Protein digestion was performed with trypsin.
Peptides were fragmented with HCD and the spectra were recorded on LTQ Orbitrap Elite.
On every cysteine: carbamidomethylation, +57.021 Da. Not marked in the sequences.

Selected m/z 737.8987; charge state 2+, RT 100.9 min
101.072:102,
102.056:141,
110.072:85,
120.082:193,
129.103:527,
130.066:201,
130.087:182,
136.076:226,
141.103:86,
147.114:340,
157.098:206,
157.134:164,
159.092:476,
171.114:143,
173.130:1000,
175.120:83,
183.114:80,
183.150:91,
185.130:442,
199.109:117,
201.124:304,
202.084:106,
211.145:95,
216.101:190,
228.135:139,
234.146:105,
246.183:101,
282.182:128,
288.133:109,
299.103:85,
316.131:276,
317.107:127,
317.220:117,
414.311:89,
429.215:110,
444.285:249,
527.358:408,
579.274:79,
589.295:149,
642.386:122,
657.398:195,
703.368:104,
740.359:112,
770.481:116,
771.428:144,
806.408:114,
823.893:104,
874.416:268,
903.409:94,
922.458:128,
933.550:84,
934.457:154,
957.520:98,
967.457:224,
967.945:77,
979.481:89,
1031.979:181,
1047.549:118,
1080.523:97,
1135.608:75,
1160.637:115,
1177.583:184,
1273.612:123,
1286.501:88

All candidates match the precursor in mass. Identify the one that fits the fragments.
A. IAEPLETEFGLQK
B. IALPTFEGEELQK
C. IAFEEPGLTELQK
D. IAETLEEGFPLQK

Candidate B. Tally of matched b and y ions: 2 for A, 7 for B, 2 for C and 2 for D.

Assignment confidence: very high
Ions assigned: 101.072 (imm. Q), 102.056 (imm. E), 120.082 (imm. F), 129.103 (y1-H2O), 130.087 (y1-NH3), 147.114 (y1), 157.134 (a2), 185.130 (b2), 589.295 (y10++), 703.368 (y6), 979.481 (y8), 1080.523 (y9), 1177.583 (y10)
Apparently also in the isolation window: SISNDWEDPLAVK, charge 2, m/z 737.37; its peaks: 201.124 (b2), 246.183 (y2), 317.220 (y3), 527.358 (y5), 642.386 (y6), 771.428 (y7), 1273.612 (y11)